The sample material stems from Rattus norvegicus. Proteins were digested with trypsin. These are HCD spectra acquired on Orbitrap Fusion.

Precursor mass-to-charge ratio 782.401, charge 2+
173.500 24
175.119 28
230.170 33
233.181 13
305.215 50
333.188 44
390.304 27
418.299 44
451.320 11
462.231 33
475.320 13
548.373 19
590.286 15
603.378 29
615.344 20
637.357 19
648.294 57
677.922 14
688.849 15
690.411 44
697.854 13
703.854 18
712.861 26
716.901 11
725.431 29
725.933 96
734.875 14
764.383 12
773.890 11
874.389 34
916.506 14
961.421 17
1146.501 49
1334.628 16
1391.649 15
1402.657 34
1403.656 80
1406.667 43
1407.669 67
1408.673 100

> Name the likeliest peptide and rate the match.
[TMTpro]-LGQSPEGEEASR [99%]

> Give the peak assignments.
y1 at 175.12; intact tag at 305.22; y3 at 333.19; a1 at 390.30; b1 at 418.30; y4 at 462.23; b2 at 475.32; b3 at 603.38; y6 at 648.29; b4 at 690.41; precursor-17^2 at 773.89; y8 at 874.39; b6 at 916.51; y9 at 961.42; y11 at 1146.50

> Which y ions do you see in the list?
y1, y3, y4, y6, y8, y9 and y11.

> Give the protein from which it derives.
Calcium/calmodulin-dependent protein kinase type 1B (Pnck, O70150), residues 313 to 324.

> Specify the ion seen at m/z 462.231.
m/z 462.231, ion y4, the last 4 residues (EASR), charge 1+.